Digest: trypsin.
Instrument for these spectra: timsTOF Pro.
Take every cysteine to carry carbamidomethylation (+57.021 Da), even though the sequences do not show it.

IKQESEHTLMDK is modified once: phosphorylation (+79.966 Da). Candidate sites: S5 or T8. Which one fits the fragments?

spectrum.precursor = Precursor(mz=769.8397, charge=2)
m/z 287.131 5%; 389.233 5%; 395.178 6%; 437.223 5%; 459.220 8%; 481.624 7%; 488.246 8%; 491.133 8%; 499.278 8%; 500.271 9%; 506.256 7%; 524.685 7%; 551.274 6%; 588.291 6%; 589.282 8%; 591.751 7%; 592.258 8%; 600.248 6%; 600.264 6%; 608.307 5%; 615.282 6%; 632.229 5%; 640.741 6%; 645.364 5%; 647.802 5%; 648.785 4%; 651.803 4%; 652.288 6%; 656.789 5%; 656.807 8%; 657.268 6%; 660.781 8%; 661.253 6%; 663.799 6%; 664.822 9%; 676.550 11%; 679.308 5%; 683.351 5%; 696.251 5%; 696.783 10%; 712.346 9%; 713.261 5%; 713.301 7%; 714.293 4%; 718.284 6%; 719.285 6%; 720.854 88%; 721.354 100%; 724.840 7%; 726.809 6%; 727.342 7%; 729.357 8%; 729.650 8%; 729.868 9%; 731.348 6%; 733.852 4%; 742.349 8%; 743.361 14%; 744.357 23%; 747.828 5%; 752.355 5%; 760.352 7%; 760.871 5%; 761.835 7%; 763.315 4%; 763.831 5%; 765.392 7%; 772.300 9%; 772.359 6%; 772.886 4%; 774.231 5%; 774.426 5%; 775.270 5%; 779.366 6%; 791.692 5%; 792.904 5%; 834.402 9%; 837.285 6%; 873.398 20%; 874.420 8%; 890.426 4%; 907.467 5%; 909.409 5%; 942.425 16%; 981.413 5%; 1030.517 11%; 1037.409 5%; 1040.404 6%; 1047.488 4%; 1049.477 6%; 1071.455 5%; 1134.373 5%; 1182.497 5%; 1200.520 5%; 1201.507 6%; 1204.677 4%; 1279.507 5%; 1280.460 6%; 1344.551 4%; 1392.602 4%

Ion evidence (y6 at 744.357 and y7 at 873.398) fits S5, not T8. Modified at S5: IKQES[+79.9663]EHTLMDK.

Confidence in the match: 99%
Peak annotations:
506.256 y4
744.357 y6
873.398 y7
1040.404 y8
713.301 y11^2
499.278 b4
696.783 b11^2
488.246 y4-18
727.342 y6-17
942.425 y8-98
1071.455 y9-98
1280.460 y10-17
600.264 y10-98^2
640.741 y10-17^2
834.402 b7-98
647.802 b11-98^2
720.854 precursor-98^2
721.354 precursor-98^2 isotope